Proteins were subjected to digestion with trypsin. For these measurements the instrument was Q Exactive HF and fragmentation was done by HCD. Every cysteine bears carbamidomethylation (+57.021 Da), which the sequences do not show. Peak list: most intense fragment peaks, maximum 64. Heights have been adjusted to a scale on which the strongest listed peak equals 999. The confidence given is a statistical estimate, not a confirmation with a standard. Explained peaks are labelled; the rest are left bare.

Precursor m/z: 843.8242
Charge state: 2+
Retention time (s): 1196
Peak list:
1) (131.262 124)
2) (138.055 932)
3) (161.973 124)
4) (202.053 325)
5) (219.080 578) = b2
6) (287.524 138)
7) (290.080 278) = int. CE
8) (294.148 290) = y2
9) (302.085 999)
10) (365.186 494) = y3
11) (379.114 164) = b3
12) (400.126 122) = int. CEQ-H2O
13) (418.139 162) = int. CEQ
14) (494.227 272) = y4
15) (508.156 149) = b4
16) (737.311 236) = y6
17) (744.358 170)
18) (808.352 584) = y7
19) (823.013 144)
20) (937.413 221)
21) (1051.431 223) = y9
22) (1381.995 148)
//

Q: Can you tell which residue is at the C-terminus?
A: K, that is, lysine.

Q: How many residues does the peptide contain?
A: 14 residues long.

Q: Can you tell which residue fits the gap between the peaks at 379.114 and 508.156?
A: The gap comes to 129.042. The residue that fits is glutamate (E), residue mass 129.043.

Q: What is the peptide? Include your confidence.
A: AM[+15.9949]CEQNEANEEAM[+15.9949]K
ID confidence: 99%

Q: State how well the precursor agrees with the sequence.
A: theoretical_mz=843.8238; error=+0.4 ppm.